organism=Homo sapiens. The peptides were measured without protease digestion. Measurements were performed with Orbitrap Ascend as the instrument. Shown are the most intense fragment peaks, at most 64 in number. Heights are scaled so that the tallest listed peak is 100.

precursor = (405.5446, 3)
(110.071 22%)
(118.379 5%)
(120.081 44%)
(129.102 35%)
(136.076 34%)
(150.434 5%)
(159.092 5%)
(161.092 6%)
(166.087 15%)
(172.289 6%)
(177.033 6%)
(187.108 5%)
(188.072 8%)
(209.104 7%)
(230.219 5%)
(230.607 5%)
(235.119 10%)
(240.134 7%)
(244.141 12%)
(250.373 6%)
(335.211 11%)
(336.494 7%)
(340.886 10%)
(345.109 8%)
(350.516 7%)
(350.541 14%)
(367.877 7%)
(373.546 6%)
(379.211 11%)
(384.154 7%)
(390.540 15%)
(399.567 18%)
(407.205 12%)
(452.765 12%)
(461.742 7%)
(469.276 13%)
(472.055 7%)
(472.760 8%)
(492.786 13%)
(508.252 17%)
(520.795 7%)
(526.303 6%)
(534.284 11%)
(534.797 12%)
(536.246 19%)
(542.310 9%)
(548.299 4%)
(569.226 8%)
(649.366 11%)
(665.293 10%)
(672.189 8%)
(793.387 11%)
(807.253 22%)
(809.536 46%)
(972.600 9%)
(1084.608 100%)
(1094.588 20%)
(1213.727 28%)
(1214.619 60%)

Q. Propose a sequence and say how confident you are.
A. RSYEEKKQF - confident

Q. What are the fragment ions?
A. {"y1": 166.087, "b2": 244.141, "b3": 407.205, "b4": 536.246, "b5": 665.293, "b6": 793.387, "a3": 379.211, "a4": 508.252, "precursor": 1214.619, "imm. F": 120.081, "imm. Y": 136.076}

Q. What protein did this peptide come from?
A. Activity-dependent neuroprotector homeobox protein 2 (ADNP2, Q6IQ32), residues 1049 to 1057.

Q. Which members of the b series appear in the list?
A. b2, b3, b4, b5 and b6.